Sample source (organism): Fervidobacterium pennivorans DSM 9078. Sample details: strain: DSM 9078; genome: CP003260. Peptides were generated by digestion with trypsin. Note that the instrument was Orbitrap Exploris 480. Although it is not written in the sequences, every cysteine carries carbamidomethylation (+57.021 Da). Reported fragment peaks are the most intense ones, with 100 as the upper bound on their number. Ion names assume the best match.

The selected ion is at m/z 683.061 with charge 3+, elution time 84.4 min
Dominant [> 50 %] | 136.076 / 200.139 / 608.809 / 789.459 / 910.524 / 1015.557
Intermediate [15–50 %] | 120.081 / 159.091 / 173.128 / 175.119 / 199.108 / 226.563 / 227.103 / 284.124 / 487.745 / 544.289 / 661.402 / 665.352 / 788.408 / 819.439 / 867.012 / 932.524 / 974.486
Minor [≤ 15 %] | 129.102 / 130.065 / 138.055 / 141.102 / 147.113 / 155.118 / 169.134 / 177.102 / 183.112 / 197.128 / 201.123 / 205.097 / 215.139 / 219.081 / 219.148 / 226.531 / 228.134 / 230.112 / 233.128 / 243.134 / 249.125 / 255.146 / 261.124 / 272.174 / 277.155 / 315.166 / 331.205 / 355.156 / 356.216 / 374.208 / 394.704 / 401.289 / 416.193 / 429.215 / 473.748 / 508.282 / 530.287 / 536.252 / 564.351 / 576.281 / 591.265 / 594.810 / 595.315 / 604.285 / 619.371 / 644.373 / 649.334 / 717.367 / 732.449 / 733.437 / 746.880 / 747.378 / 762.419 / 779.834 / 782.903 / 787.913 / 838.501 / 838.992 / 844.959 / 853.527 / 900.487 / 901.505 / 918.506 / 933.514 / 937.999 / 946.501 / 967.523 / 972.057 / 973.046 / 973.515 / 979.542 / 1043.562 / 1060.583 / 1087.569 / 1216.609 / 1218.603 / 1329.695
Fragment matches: 175.119 (y1) | 272.174 (y2) | 853.527 (y7) | 619.371 (y10 2+) | 733.437 (y12 2+) | 838.501 (y14 2+) | 867.012 (y15 2+) | 910.524 (y16 2+) | 228.134 (b2) | 315.166 (b3) | 255.146 (y2-NH3) | 901.505 (y16-H2O 2+) | 355.156 (b4-NH3) | 200.139 (a2)
Top hit: NISGPILDRIDIQIQVPR [90%]
Modified residues: none
Matched intensity: 20%
Bonds covered: 8 of 17
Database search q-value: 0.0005